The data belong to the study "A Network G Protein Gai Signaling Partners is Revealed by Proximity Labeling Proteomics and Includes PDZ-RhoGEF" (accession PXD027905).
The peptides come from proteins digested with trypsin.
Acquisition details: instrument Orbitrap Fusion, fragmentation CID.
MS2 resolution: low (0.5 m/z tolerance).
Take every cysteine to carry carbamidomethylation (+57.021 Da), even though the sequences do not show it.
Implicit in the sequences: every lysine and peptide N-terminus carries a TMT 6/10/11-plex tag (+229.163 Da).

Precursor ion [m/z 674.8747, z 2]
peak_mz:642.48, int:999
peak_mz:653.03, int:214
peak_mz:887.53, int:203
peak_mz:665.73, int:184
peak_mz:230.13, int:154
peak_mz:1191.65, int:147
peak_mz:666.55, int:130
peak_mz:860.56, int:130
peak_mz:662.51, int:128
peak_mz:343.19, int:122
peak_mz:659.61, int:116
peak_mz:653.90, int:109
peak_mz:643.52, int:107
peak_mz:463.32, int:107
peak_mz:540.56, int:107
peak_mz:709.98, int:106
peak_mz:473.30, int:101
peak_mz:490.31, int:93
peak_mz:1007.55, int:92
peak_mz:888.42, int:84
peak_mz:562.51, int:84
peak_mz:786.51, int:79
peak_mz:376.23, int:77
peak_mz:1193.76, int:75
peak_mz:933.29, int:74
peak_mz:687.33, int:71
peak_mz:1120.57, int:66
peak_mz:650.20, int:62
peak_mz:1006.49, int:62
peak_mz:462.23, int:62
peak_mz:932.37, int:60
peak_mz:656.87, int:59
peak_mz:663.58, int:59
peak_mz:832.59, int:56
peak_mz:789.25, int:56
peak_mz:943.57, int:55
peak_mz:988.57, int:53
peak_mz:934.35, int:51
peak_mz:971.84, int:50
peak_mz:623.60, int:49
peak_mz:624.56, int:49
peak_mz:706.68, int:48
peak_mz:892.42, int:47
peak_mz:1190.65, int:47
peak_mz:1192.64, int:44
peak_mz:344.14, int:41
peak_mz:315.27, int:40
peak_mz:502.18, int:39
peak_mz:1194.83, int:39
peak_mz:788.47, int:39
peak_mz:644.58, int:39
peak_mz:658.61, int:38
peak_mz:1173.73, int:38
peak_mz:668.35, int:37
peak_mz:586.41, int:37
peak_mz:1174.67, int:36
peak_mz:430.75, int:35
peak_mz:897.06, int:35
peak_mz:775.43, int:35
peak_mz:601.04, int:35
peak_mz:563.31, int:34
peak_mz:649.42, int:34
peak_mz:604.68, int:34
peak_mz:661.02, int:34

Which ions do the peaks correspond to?
315.27 = a1 | 343.19 = b1 | 462.23 = y3 | 540.56 = b3-H2O | 662.51 = y5 | 663.58 = y5 iso1 | 665.73 = precursor-H2O²⁺ | 687.33 = b4 | 786.51 = b5 | 887.53 = b6 | 888.42 = b6 iso1 | 892.42 = y7 | 1006.49 = y8

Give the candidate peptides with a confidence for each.
LNTEVTTWR
Assignment confidence: 0.99

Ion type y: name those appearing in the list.
y3, y5, y7 and y8.